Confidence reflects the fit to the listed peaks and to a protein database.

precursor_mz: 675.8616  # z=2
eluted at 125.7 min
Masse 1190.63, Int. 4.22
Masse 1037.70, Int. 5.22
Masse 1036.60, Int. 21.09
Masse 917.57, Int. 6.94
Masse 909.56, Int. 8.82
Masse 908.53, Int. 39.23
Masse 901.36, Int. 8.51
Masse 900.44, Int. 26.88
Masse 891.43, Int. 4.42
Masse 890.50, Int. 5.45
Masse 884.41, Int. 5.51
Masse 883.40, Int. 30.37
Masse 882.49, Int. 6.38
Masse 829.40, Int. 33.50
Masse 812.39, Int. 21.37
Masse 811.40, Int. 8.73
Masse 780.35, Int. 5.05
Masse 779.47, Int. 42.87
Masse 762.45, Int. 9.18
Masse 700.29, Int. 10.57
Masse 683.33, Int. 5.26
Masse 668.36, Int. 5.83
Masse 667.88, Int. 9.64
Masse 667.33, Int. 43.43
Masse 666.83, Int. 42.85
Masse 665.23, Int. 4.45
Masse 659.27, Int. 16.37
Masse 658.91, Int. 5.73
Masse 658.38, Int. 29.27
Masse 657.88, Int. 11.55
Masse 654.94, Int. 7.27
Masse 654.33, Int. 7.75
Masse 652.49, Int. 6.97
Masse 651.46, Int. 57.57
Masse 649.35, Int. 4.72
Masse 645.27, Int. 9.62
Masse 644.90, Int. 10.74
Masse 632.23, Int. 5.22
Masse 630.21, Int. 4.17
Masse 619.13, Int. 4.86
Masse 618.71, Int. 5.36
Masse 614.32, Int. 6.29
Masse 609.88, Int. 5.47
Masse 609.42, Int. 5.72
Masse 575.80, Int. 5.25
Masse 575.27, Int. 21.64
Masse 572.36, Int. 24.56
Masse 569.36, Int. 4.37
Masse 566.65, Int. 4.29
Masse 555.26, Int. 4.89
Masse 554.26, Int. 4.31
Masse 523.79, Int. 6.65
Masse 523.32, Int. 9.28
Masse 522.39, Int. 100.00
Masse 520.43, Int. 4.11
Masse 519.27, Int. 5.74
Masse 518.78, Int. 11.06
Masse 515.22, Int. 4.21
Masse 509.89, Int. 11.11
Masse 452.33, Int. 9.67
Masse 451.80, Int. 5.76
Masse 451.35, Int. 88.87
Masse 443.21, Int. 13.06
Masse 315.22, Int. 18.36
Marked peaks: 451.35 = y1 +K(+304.21) | 522.39 = y2 +A | 651.46 = y3 +E | 779.47 = y4 +Q | 908.53 = y5 +E | 1036.60 = y6 +Q | 518.78 = y6++ | 575.27 = y7++ +L | 315.22 = b3 +NSL | 443.21 = b4 +Q | 572.36 = b5 +E | 700.29 = b6 +Q | 829.40 = b7 +E | 900.44 = b8 +A | 762.45 = y4-NH3 | 890.50 = y5-H2O | 509.89 = y6-H2O++ | 554.26 = b5-H2O | 555.26 = b5-NH3 | 683.33 = b6-NH3 | 811.40 = b7-H2O | 812.39 = b7-NH3 | 882.49 = b8-H2O | 883.40 = b8-NH3 | 667.33 = prec-H2O++ | 523.32 = y2 isotope | 652.49 = y3 isotope | 780.35 = y4 isotope | 884.41 = b8-NH3 isotope | 901.36 = b8 isotope | 909.56 = y5 isotope | 1037.70 = y6 isotope
Peptide: NSLQEQEAK(+304.21)
Estimated confidence: secure, 99%
Competing matches: -
Formula: C50[13C]7H96N14[15N]2O21 | Error: -1.9 ppm | Matched intensity: 73% | Bonds covered: 7 of 8 | Taxon: Homo sapiens | Precursor neutral mass: 1349.709 Da

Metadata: The sample derives from Homo sapiens. Experimental condition: strain: Ramos; material: cells; extract: streptavidin enrichment of probe-labelled proteins (protein-directed ABPP); method: TMT multiplex, MS3, Orbitrap; multiplexed conditions: DMSO or competitors FWG-1A, FWG-1B, FWG-2A, FWG-2B (50 µM, 3 h) followed by alkyne probes FWG-3A, FWG-3B, FWG-4A, FWG-4B (10 µM, 1 h); fraction: 02. The peptides result from digestion with trypsin. Note that fragmentation was by CID. Low-resolution MS/MS; allow 0.5 m/z on fragment masses.